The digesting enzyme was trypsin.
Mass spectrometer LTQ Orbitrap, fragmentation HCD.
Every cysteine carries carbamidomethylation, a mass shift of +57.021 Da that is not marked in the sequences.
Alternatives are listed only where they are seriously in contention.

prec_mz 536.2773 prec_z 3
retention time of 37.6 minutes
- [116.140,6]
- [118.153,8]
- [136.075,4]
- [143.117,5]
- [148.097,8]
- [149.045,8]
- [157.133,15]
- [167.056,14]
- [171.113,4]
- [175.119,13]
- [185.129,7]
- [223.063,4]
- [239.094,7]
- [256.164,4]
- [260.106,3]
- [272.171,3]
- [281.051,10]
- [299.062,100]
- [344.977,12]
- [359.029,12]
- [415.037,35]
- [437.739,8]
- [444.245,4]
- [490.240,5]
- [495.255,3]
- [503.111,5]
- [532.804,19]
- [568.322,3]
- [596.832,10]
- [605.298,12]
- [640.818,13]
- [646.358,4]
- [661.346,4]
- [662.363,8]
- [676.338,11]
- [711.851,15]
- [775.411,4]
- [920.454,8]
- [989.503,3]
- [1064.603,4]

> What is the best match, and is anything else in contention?
ALAAAGYDVEK[Dimethyl]NNSR (prob. 90%)

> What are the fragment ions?
136.075 immonium Y, 157.133 a2, 175.119 y1, 185.129 b2, 256.164 b3, 437.739 y7^2+, 490.240 y4, 495.255 y8^2+, 605.298 y10^2+, 640.818 y11^2+, 646.358 y5, 676.338 y12^2+, 711.851 y13^2+, 775.411 y6, 989.503 y8

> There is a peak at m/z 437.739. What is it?
That peak, m/z 437.739, is y7^2+: the last 7 residues (VEKNNSR), charge 2+.

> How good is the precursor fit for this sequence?
Since the calculated m/z is 536.2776, the error works out to -0.6 ppm.

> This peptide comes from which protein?
Histone H1.2 (H1-2, P15864), residues 65 to 79; the same sequence is also encoded elsewhere (other genes: 4).